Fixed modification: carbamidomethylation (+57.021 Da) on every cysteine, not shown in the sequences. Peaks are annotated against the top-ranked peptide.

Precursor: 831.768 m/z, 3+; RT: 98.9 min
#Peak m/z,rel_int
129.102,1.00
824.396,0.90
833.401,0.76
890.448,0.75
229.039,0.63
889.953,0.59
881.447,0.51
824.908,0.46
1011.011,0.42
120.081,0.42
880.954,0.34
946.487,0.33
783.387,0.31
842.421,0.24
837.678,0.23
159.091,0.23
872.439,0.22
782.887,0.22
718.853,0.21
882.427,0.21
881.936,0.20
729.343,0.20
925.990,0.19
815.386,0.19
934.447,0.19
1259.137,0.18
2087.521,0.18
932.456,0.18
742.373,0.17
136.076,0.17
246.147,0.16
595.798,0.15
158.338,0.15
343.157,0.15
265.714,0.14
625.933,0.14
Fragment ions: 246.147 -> y(2), 343.157 -> y(3)-NH3, 595.798 -> b(10)-H2O++, 718.853 -> b(12)++, 729.343 -> b(6), 782.887 -> b(13)++, 783.387 -> b(13)++ M+1, 824.396 -> b(14)-H2O++, 824.908 -> b(14)-NH3++, 833.401 -> b(14)++, 842.421 -> b(7), 880.954 -> b(15)-H2O++, 881.447 -> b(15)-NH3++, 889.953 -> b(15)++, 890.448 -> b(15)++ M+1, 946.487 -> b(16)++, 1011.011 -> b(17)++
Sequence: KEENVEIHQTLDQTLLELNNL
ID confidence: probable
Modifications: none
Monoisotopic mass: 2492.2758 Da
Matched intensity: 57%
Bond coverage: 9 of 20
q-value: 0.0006
Precursor neutral mass: 2492.282 Da
Residues the ladder does not order: K1-E6, H8-D12, L18-N19, N20-L21

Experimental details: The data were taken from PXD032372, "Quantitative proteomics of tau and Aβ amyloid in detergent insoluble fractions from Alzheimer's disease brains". Source species: Homo sapiens. The sample: material: frontal cortex; clinical group: Alzheimer's disease. Digestion: Lys-N. Instrument: Orbitrap Eclipse (fragmentation by HCD).